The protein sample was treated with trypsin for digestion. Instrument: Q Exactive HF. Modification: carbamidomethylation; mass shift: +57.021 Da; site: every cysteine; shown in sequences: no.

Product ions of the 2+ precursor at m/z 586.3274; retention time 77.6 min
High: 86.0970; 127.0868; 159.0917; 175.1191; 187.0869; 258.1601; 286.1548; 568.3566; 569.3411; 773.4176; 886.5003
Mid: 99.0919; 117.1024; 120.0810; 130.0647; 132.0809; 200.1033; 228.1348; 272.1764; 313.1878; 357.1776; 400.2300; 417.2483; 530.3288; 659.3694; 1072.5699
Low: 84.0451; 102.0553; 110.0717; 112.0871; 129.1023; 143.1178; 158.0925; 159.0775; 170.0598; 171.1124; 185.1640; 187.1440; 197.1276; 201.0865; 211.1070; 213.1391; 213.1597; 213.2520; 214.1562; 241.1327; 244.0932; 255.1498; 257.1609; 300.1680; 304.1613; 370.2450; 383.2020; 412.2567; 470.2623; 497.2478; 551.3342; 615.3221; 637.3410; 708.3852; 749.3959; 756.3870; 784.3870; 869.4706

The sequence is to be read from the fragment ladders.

Precursor (2+) at m/z 586.3274: neutral mass 1170.640 Da.

The y ions, taken from the C-terminus, build up from water plus a proton (19.018):
y1 175.1191: +156.1013 = R
y2 304.1613: +129.0422 = E
y3 417.2483: +113.0870 = L/I
y4 530.3288: +113.0805 = L/I
y5 659.3694: +129.0406 = E
y6 773.4176: +114.0482 = N
y7 886.5003: +113.0827 = L/I
y8 1072.5699: +186.0696 = W
MH+ exceeds the last y ion by 99.08, corresponding to V

The matched peptide is VWLNEIIER, calculated mass 1170.640 Da. Caveat: nothing in these steps tells L from I.

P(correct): 0.99
Interpreted peaks: 886.5003 is y7+, 175.1191 is y1+, 286.1548 is b2+, 773.4176 is y6+, 258.1601 is a2+, 86.0970 is immonium L/I, 159.0917 is immonium W, 272.1764 is int WL-CO, 530.3288 is y4+, 659.3694 is y5+, 228.1348 is int LN, 1072.5699 is y8+, 417.2483 is y3+, 357.1776 is int LNE, 756.3870 is y6-NH3+, 869.4706 is y7-NH3+, 304.1613 is y2+, 470.2623 is int LNEI, 158.0925 is y1-NH3+, 244.0932 is int NE, 300.1680 is int WL, 102.0553 is immonium E, 112.0871 is immonium R-NH3, 84.0451 is immonium E-H2O